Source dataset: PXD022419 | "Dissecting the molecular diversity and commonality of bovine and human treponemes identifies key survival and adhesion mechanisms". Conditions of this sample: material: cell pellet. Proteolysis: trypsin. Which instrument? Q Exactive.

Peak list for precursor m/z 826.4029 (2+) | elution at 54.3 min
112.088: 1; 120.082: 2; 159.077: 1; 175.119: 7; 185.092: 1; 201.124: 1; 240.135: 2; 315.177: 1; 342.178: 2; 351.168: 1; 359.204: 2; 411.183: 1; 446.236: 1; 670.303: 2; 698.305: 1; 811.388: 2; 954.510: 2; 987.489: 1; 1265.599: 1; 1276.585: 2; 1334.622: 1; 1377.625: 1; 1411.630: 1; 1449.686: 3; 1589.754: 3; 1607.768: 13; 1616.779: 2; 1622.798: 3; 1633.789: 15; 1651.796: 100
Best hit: GTVTTSEIFFTSPSR + a sodium ion in place of a proton (+21.982 Da) (site open) (prob. 0.40)
Precursor neutral mass: 1650.791 Da
Fragment ions: immonium R-NH3 at 112.09 | immonium F at 120.08 | b2 at 159.08 | y1 at 175.12 | b3-H2O at 240.14 | y3-NH3 at 342.18 | y3 at 359.20 | y4 at 446.24 | a7 at 670.30 | b7 at 698.31 | b8 at 811.39 | y8 at 954.51 | y11-NH3 at 1276.59 | y12-NH3 at 1377.63 | prec at 1651.80